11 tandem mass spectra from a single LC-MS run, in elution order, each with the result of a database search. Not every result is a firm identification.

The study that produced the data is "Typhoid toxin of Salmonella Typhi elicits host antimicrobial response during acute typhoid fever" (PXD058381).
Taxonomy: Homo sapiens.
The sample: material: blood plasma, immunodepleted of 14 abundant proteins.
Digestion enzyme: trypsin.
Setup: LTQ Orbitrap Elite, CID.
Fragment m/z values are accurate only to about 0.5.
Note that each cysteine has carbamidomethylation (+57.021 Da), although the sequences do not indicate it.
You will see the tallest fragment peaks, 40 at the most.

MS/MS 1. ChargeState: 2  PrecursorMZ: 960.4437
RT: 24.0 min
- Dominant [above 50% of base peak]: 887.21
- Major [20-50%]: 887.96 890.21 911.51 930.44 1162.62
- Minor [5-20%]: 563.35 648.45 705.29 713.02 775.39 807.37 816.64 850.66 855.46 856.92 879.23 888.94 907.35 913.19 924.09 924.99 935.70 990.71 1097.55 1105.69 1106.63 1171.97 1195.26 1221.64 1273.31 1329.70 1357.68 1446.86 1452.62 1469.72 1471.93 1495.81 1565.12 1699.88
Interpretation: KCHTCQN(deam)GGTVILMDGK (tentative)
Peak identities:
563.35	y5+
775.39	y7+ +VI
990.71	y10+ +GGT
1105.69	y11+ +N(deam)
816.64	y15++
930.44	b7+
1357.68	b12+
807.37	y15-H2O++
1699.88	b15-NH3+
1329.70	a12+
1106.63	y11+ isotope

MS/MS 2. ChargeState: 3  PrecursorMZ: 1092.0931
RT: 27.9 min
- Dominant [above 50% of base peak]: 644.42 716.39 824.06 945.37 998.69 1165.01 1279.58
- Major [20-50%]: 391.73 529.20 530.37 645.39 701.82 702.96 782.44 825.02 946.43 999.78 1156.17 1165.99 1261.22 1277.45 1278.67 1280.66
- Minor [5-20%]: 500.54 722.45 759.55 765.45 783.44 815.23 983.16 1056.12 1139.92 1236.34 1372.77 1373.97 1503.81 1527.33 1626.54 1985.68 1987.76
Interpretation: unidentified

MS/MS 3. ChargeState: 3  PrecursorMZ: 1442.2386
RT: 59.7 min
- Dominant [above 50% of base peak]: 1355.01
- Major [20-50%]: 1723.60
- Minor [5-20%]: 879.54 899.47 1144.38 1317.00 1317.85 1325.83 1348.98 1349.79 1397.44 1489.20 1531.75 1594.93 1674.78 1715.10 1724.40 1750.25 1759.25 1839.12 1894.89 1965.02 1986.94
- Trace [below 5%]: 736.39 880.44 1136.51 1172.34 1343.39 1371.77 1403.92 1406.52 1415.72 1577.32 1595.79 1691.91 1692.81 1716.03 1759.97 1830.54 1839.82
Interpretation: FDPCQCAPCPNN(deam)GRPTLSGTECLCVCQSGTYGENCEK (tentative); or FDPCQCAPCPN(deam)NGRPTLSGTECLCVCQSGTYGENCEK (speculative); or FDPCQCAPCPNNGRPTLSGTECLCVCQSGTYGENCEK picked at isotope +1 (speculative)
Peak identities, taking the likeliest candidate:
736.39	y6+
899.47	y7+ +Y
1144.38	y10+ +SGT
1531.75	y13+ +VCQ
1691.91	y14+ +C
1965.02	y16+ +CL
1325.83	y23++
1403.92	y24++ +R
1723.60	y30++
1759.25	y31++ +A
1839.12	y32++ +C
1355.01	y35+++ +PCQ
879.54	b7+
1136.51	b9+ +PC
1986.94	b17+
1397.44	b24++
1415.72	y12-NH3+
1674.78	y14-NH3+
1715.10	y30-H2O++
1830.54	y32-H2O++
1172.34	b21-H2O++
880.44	b7+ isotope
1692.81	y14+ isotope

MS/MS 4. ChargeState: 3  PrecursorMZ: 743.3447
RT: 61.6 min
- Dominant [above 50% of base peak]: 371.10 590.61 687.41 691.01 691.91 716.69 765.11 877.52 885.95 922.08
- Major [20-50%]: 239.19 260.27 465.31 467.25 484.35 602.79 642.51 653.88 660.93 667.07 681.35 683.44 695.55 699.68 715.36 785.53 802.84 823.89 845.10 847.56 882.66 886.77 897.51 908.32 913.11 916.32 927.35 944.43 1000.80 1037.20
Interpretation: (fo)-GSWVNKFPVEMTHNHNFR (speculative)
Peak identities:
687.41	y5+
765.11	y12++
885.95	y14++ +NK
715.36	y17+++ +SWV
847.56	b7+
944.43	b8+ +P
908.32	y7-NH3+

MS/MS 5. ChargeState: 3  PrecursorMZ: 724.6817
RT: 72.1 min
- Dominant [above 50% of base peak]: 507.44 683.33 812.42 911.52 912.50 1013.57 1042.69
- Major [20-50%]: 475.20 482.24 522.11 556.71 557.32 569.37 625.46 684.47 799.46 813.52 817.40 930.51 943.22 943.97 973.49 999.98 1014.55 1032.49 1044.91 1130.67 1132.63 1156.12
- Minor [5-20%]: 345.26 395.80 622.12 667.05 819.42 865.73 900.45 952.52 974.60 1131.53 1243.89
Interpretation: (fo)-MRPSTDTITVMVENSHGLR (fair)
Peak identities:
345.26	y3+ +GLR
482.24	y4+ +H
569.37	y5+ +S
683.33	y6+ +N
812.42	y7+ +E
911.52	y8+ +V
1042.69	y9+ +M
522.11	y9++
622.12	y11++ +TV
817.40	b7+
930.51	b8+ +I
1130.67	b10+ +TV
943.22	b17++
667.05	b18+++ +L
507.44	b9-H2O++
684.47	y6+ isotope
813.52	y7+ isotope
1131.53	b10+ isotope

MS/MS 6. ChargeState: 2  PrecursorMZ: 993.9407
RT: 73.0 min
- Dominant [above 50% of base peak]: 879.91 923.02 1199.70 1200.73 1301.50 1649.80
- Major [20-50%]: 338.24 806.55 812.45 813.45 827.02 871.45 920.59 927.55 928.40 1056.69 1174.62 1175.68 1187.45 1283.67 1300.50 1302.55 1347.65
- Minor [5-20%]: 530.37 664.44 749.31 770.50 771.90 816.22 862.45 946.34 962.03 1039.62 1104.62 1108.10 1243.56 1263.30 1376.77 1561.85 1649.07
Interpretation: LDSELKNMQ(deam)DMVEDYR (fair)
Peak identities:
338.24	y2+ +YR
812.45	y6+
927.55	y7+ +D
1056.69	y8+ +Q(deam)
1187.45	y9+ +M
1301.50	y10+ +N
771.90	y12++ +LK
879.91	y14++ +SE
1175.68	b10+
1649.80	b14+
664.44	y5-NH3+
1039.62	y8-NH3+
1283.67	y10-H2O+
530.37	a5+
813.45	y6+ isotope
1302.55	y10+ isotope

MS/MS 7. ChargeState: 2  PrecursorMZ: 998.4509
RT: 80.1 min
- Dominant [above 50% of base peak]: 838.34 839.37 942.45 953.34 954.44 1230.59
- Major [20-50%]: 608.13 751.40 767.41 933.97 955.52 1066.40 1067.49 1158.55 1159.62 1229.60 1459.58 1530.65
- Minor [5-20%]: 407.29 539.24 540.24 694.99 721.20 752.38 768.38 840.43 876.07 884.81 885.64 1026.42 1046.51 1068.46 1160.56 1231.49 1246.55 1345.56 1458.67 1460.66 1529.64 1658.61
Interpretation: LPQQANDYLN(deam)SFNWER (good); or LPQQANDYLNSFN(deam)WER (speculative)
Too few site-determining ions to place the modification firmly.
Modified residues: deamidation on N10
Precursor error: -12.5 ppm
Peak identities, taking the likeliest candidate:
751.40	y5+
838.34	y6+ +S
953.34	y7+ +N(deam)
1066.40	y8+ +L
1229.60	y9+ +Y
1458.67	y11+ +ND
1529.64	y12+ +A
767.41	b7+
1158.55	b10+ +YLN(deam)
1026.42	b9-NH3+
752.38	y5+ isotope
768.38	b7+ isotope
954.44	y7+ isotope

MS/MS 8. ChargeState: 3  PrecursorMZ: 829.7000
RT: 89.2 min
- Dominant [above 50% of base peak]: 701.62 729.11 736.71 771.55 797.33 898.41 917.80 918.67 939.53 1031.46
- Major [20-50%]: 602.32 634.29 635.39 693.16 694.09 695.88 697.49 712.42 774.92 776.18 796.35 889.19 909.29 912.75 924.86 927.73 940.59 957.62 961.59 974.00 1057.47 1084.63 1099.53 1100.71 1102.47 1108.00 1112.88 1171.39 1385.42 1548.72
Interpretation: SGAGTED(-h2o)SACIPWAYYSTVDQVK (speculative); or SGAGT(-h2o)EDSACIPWAYYSTVDQVK (speculative)
Too few site-determining ions to place the modification firmly.
Peak identities, taking the likeliest candidate:
939.53	y8+
1102.47	y9+ +Y
729.11	y12++ +PWA
1108.00	y19++
1031.46	b11+
1385.42	b14+ +PWA
693.16	b14++
1548.72	b15+ +Y
774.92	b15++
1171.39	b22++
1057.47	b20++ or y18++
940.59	y8+ isotope

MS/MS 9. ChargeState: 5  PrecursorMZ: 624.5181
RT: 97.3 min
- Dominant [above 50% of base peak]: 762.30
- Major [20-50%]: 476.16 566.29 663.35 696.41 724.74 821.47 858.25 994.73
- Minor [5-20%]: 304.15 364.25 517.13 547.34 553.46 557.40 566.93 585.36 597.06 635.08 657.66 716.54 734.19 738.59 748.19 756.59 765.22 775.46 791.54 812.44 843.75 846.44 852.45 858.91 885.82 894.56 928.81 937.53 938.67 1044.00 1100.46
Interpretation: SILQMSLDHHIVTPLTSLVIENEAGDER picked at isotope +1 (fair); or SILQ(deam)MSLDHHIVTPLTSLVIENEAGDER (speculative)
The 1 Da shift has two readings: isotope or deamidation.
Peak identities, taking the likeliest candidate:
304.15	y2+ +ER
476.16	y4+ +GD
547.34	y5+ +A
566.29	y10++
738.59	b13++
843.75	b15++ +PL
937.53	b17++ +TS
663.35	b18+++ +L
1044.00	b19++ +V
1100.46	b20++ +I

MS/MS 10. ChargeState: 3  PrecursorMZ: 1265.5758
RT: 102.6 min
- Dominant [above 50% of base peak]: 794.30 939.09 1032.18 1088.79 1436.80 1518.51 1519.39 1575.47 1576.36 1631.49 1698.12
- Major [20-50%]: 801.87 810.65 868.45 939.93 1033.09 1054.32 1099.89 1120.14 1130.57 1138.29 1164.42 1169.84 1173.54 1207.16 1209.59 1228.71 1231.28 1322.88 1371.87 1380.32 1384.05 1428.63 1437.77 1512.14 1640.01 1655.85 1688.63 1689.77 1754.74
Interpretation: GMVLDENYNNLAN(deam)AVISVSGINHDVTSGDHGDYFR (tentative); or GMVLDENYNN(deam)LANAVISVSGINHDVTSGDHGDYFR (speculative); or GMVLDENYNNLANAVISVSGINHDVTSGDHGDYFR picked at isotope +1 (speculative); or GMVLDEN(deam)YNNLANAVISVSGINHDVTSGDHGDYFR (speculative)
Peak identities, taking the likeliest candidate:
794.30	y6+
939.09	y17++
1138.29	y21++
1173.54	y22++ +A
1231.28	y23++ +N(deam)
1380.32	y26++ +NLA
1518.51	y28++ +YN
1640.01	y30++ +EN
1698.12	y31++ +D
1754.74	y32++ +L
1169.84	y32+++
1371.87	b26++
1655.85	b32++
810.65	y14++ or b15++
1032.18	y19++ or b20++
1088.79	y20++ or b21++

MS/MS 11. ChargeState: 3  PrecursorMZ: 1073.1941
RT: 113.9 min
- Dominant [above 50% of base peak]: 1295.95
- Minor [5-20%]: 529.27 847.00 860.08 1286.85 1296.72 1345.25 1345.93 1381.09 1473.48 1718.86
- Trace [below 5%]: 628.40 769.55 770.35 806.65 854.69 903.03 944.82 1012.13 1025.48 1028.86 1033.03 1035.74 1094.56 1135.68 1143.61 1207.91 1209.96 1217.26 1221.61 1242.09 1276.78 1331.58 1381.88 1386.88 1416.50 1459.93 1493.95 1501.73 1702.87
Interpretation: (fo)-GTEAAAVPEVELSDQPENTFLHPIIQIDR (speculative)
Peak identities:
847.00	y14++
1012.13	y17++ +SDQ
1295.95	y22++
1345.25	y23++ +V
1381.09	y24++ +A
1416.50	y25++ +A
529.27	b6+
628.40	b7+ +V